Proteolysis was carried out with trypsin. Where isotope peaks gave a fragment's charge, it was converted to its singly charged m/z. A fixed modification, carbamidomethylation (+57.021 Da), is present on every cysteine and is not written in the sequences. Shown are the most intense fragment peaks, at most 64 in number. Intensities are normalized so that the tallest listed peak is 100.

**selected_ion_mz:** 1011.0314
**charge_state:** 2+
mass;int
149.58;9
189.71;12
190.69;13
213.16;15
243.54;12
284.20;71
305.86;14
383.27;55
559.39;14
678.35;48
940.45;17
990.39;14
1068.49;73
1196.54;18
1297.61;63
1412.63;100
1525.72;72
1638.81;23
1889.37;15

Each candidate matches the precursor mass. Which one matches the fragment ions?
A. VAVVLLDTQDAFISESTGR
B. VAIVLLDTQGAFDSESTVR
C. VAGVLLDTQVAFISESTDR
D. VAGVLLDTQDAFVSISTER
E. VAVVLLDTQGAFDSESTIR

Which one? B, VAIVLLDTQGAFDSESTVR.

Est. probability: 98%
Ions assigned: 678.35 = y6 | 940.45 = y8 | 1068.49 = y10 | 1297.61 = y12 | 1412.63 = y13 | 1525.72 = y14 | 1638.81 = y15 | 284.20 = b3 | 383.27 = b4 | 213.16 = int(IV)